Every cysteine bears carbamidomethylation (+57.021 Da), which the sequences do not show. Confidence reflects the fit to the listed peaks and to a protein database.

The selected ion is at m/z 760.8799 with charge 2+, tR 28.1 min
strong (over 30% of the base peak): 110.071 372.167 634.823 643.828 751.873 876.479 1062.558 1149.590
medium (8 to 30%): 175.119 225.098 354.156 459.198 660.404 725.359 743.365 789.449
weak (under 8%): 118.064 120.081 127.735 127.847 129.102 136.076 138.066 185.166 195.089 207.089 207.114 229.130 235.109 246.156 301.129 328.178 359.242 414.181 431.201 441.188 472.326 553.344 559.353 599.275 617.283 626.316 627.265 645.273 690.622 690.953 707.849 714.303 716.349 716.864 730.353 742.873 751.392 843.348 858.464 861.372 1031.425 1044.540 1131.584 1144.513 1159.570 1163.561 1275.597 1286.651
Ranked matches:
1. AYHSWSETSILAR, 0.99
Mods: none | Matched intensity: 90% | Backbone bonds with an ion: 12 of 12 | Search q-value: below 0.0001 | Neutral mass: 1519.745 Da | Order taken from the database: none
Annotation: 110.071: imm. H, 136.076: imm. Y, 175.119: y1, 207.089: internal HS-18, 207.114: a2, 225.098: internal HS, 229.130: y2-17, 235.109: b2, 246.156: y2, 301.129: internal YH, 354.156: b3-18, 359.242: y3, 372.167: b3, 431.201: a4, 441.188: b4-18, 459.198: b4, 472.326: y4, 559.353: y5, 617.283: a5, 627.265: b5-18, 634.823: y11-18^2+, 643.828: y11^2+, 645.273: b5, 660.404: y6, 714.303: b6-18, 716.349: y12-18^2+, 725.359: y12^2+, 751.873: precursor-18^2+, 789.449: y7, 843.348: b7-18, 858.464: y8-18, 876.479: y8, 1031.425: b9-18, 1044.540: y9-18, 1062.558: y9, 1131.584: y10-18, 1144.513: b10-18, 1149.590: y10, 1275.597: b11, 1286.651: y11

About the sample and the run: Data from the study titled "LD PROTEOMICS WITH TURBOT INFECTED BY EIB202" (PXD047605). Material from Scophthalmus maximus was analysed. Recorded for this sample: material: liver lipid droplets; time: 48 hours post-injection; treatment: PBS injection (control). Digestion enzyme: trypsin. Acquired on Q Exactive HF with HCD.